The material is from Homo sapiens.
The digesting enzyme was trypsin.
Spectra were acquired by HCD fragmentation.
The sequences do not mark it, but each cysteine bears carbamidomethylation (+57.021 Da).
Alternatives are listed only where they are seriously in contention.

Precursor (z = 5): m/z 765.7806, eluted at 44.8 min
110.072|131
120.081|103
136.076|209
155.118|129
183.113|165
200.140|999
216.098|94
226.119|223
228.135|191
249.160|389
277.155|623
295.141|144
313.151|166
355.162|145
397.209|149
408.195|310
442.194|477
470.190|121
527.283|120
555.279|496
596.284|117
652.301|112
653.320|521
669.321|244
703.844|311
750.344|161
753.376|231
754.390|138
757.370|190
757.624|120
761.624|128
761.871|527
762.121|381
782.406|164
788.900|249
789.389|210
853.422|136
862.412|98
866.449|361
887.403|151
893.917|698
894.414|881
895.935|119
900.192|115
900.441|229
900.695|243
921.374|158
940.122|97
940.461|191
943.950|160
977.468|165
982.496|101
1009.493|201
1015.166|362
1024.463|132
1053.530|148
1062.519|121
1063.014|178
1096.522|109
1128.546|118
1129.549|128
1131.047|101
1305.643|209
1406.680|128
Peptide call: NLPSQELPQEDSLLHGQFSQAVTPLAHHHTDYSK
Estimated confidence: good
Modified residues: none
Molecular formula: C168H254N48O55
Monoisotopic mass: 3823.8554 Da
Precursor mass error: +2.9 ppm
Protein's organism: Homo sapiens
Measured neutral mass: 3823.867 Da
Marked peaks: 110.07 (imm H), 120.08 (imm F), 136.08 (imm Y), 200.14 (a2), 228.14 (b2), 295.14 (internal PSQ-18), 313.15 (internal PSQ), 355.16 (internal PQE), 397.21 (y3), 442.19 (internal PSQE), 470.19 (internal PQED), 555.28 (internal PSQEL), 596.28 (y10-17^2+), 652.30 (b6-17), 653.32 (y11^2+), 669.32 (b6), 703.84 (y12^2+), 750.34 (y6), 753.38 (y13^2+), 782.41 (b7), 788.90 (y14^2+), 887.40 (y7), 940.12 (y25^3+), 940.46 (y25^3+ iso1), 1015.17 (y27^3+), 1024.46 (y8), 1062.52 (y19^2+), 1063.01 (y19^2+ iso1), 1131.05 (y20^2+), 1305.64 (y11), 1406.68 (y12)